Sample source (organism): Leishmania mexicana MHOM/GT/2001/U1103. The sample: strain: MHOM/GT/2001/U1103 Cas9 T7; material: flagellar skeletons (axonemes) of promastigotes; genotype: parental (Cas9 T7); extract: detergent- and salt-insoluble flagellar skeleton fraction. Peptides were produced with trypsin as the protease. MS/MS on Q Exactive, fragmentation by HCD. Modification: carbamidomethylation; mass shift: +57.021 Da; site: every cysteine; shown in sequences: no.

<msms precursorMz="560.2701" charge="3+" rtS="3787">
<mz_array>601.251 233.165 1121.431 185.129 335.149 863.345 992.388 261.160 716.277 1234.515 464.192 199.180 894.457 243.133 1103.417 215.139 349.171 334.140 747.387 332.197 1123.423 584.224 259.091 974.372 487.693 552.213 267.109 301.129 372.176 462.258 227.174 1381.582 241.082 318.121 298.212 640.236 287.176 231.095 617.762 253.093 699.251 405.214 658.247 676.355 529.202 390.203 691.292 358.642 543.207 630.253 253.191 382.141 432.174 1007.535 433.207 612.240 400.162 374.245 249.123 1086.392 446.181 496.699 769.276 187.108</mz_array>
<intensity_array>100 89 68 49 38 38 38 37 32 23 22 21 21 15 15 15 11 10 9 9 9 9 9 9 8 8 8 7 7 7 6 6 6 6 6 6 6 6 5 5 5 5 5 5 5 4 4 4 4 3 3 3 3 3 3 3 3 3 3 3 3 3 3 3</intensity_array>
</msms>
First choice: LALFIEEFDHECR
Posterior probability: 0.99
Formula: C75H111N19O23S
Theoretical neutral mass: 1677.7821 Da
Precursor mass error: +3.8 ppm
Share of listed intensity explained: 83%
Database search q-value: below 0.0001
Protein match: Radial spoke head protein 9 homolog (LMXM_32_2500, E9B489)
Residues: 150-162
Peaks accounted for: 185.13 [b(2)]; 215.14 [int. IE-CO]; 231.10 [int. EE-CO]; 233.17 [int. LF-CO]; 241.08 [int. EE-H2O]; 243.13 [int. IE]; 253.09 [int. DH]; 259.09 [int. EE]; 261.16 [int. LF]; 267.11 [int. HE]; 298.21 [b(3)]; 301.13 [y(4)²⁺]; 318.12 [y(2)-NH3]; 332.20 [int. ALF]; 335.15 [y(2)]; 358.64 [y(5)²⁺]; 372.18 [int. IEE]; 374.25 [int. LFI]; 390.20 [int. FIE]; 400.16 [int. FDH]; 432.17 [y(6)²⁺]; 446.18 [y(3)-H2O]; 464.19 [y(3)]; 487.69 [y(7)-H2O²⁺]; 496.70 [y(7)²⁺]; 529.20 [int. EFDH]; 552.21 [y(8)-H2O²⁺]; 584.22 [y(4)-NH3]; 601.25 [y(4)]; 617.76 [y(9)²⁺]; 691.29 [y(10)²⁺]; 699.25 [y(5)-NH3]; 716.28 [y(5)]; 863.35 [y(6)]; 974.37 [y(7)-H2O]; 992.39 [y(7)]; 1103.42 [y(8)-H2O]; 1121.43 [y(8)]; 1234.52 [y(9)]; 1381.58 [y(10)]